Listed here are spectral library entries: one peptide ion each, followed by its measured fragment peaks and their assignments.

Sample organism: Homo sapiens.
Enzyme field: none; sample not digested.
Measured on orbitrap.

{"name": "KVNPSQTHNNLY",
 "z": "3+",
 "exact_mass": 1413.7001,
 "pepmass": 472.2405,
 "x": [101.108,107.050,110.072,119.050,120.081,123.045,129.103,136.076,147.045,165.055,182.082,198.125,210.161,219.655,228.171,229.093,297.193,324.203,325.188,342.215,363.216,432.738,446.735,467.200,538.270,552.271,575.305,603.324,665.296,751.351,755.410,775.375,779.343,892.448,893.386,992.453,1006.504,1092.560,1120.553,1414.703],
 "abundance": [3,3,27,9,7,8,67,100,5,65,78,3,3,4,7,3,5,4,10,12,10,3,4,3,3,5,18,3,8,3,5,11,16,9,11,4,24,15,45,41],
 "assignment": ["a1","","imm H","","","","","imm Y","","","y1","","b2-H2O","","b2","int NN","","b3-H2O","b3-NH3","b3","","","b8++","int THNN","","b10-NH3++","","","","","b7","","","","","","b9","a10","b10","p"]}
Probability: 99%

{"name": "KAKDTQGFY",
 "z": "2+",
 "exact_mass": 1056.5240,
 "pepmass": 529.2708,
 "x": [74.060,84.045,84.082,99.092,101.071,110.072,120.081,129.102,136.076,157.061,165.055,175.072,177.103,182.082,200.140,203.066,205.097,219.984,226.155,329.150,354.216,419.216,428.231,501.247,544.309,629.305,672.370,691.390,712.363,729.391,730.383,748.379,757.399,831.436,848.454,854.451,859.427,876.462,929.429,1057.523],
 "abundance": [9,7,56,4,7,6,79,100,45,10,32,8,29,77,8,10,13,6,28,19,5,4,11,18,6,84,15,12,5,20,9,4,41,13,23,81,7,24,6,17],
 "assignment": ["imm T","imm Q-NH3","imm K-NH3","","imm Q","","imm F","","imm Y","","","","","y1","b2","","","","","y2","","","","","b5","","b6","","b7-NH3","b7","","","","","","","b8-NH3","b8","y8",""]}
Probability: 99%

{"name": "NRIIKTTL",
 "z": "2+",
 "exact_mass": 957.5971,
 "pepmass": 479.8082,
 "x": [70.066,72.081,74.061,84.045,84.082,86.097,102.056,110.072,120.081,129.103,132.102,136.076,165.055,175.108,182.081,185.093,185.128,195.089,203.103,233.150,254.127,271.152,384.236,469.324,497.320,514.347,625.418,664.431,690.444,708.466,726.467,763.420,809.499,819.441,820.441,827.519,844.419,845.536,958.618,969.524],
 "abundance": [28,23,17,10,55,54,6,100,23,41,10,34,9,5,16,7,6,12,16,27,6,10,6,8,30,11,52,16,14,15,15,6,8,5,41,8,11,13,50,11],
 "assignment": ["","","imm T","","imm K-NH3","imm L/I","","","","","y1","","","","","","","","","y2","b2-NH3","b2","b3","a4","b4","","b5","","","","b6","","b7-H2O","","","b7","","","",""]}
Probability: 99%

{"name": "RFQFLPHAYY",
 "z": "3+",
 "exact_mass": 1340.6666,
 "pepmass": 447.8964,
 "x": [110.072,120.081,129.102,132.102,136.076,149.024,166.061,166.086,167.034,182.082,207.126,209.103,235.119,304.177,306.156,321.202,329.102,369.261,400.162,404.242,432.236,441.226,449.754,469.220,551.310,553.238,563.228,579.305,630.346,631.332,649.335,650.292,664.389,692.387,719.049,721.045,723.048,729.427,926.499,1341.671],
 "abundance": [17,100,14,23,66,66,16,16,14,22,13,12,84,10,21,8,22,28,9,9,69,5,5,9,72,5,9,88,7,9,6,30,6,30,14,30,46,7,14,39],
 "assignment": ["imm H","imm F","","","imm Y","","","","","y1","int PH-CO","int HA","int PH","b2","int PHA","","","","","a3","b3","","","int PHAY","a4","y4","","b4","","","","y5","a5","b5","","","","","b7","p"]}
Probability: 99%

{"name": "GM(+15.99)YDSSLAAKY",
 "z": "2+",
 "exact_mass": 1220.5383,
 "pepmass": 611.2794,
 "x": [86.097,110.072,113.071,124.040,129.103,136.076,141.066,165.055,182.082,188.038,200.140,205.065,218.097,271.177,272.162,293.150,295.167,310.177,341.268,359.192,369.262,381.215,419.155,452.251,456.211,474.218,483.152,565.342,652.366,711.131,739.400,777.341,829.416,848.387,854.434,855.424,900.492,928.485,1017.494,1041.558],
 "abundance": [39,6,15,95,100,32,17,10,18,56,19,58,10,3,3,4,8,32,7,4,23,15,3,15,3,7,3,3,4,10,17,3,41,4,14,5,26,37,47,6],
 "assignment": ["imm L/I","","","","","imm Y","b2-CH4SO","","y1","","","b2","","int AAK","int SLA","y2-NH3","","y2","","int SSLA","","y3","b4-CH4SO","y4","","","b4","y5","y6","","y7","b8-CH4SO","","b9-CH4SO","y8","","","","y9",""]}
Probability: 99%

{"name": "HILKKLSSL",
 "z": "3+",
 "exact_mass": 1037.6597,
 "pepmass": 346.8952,
 "x": [72.080,74.061,84.045,84.082,85.102,86.097,87.056,88.040,102.056,104.054,110.072,112.088,120.081,129.103,132.102,136.076,138.066,153.103,171.114,173.129,178.135,201.124,219.135,220.177,223.156,242.188,251.151,310.717,311.147,323.114,364.237,369.264,454.294,544.346,547.345,639.413,657.432,715.500,770.516,1038.674],
 "abundance": [4,2,3,15,1,100,2,2,2,2,44,2,13,22,25,13,5,2,2,3,2,3,3,1,27,2,20,1,2,3,4,3,2,4,2,2,7,2,3,11],
 "assignment": ["","","","imm K-NH3","","imm L/I","","","","","imm H","","","","y1","","","","","","","y2-H2O","y2","","a2","int LK","b2","b5++","","","b3","","b8++","","y5","","y6-H2O","b6-H2O","y7-H2O","p"]}
Probability: 99%